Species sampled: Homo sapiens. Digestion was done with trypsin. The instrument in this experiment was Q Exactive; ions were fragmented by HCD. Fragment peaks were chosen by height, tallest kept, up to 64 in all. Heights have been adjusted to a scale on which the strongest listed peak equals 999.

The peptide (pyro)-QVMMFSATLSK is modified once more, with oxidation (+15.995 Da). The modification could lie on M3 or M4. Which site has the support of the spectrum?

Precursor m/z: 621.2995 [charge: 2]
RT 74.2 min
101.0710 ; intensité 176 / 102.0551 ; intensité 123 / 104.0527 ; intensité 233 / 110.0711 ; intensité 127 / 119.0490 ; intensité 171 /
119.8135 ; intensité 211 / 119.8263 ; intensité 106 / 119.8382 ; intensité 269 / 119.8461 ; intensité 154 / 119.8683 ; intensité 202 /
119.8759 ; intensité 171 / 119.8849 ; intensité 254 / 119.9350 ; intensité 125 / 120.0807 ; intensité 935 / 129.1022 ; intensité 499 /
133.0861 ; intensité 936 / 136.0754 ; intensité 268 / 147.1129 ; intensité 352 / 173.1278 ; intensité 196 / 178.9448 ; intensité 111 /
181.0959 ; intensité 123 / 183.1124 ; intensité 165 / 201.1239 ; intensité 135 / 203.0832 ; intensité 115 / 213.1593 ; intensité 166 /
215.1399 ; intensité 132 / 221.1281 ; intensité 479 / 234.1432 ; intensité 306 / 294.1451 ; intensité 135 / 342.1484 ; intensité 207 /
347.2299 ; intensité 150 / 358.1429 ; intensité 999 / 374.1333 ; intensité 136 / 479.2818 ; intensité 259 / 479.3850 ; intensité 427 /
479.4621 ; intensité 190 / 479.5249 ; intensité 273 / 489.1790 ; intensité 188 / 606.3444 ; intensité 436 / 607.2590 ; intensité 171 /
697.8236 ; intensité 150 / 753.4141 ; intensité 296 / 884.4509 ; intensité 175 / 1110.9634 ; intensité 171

Modification site M3, peptide (pyro)-QVM(ox)MFSATLSK. M3, not M4, is consistent with b3 at 358.1429 and y8 at 884.4509.

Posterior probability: 98%
Identified fragments: b3 at 358.1429 | imm. F at 120.0807 | y1-H2O at 129.1022 | y6 at 606.3444 | y1 at 147.1129 | y2 at 234.1432 | y7 at 753.4141 | imm. M at 104.0527 | b4 at 489.1790 | imm. Q at 101.0710 | y8 at 884.4509 | a2 at 183.1124 | y3 at 347.2299 | b3-CH4SO at 294.1451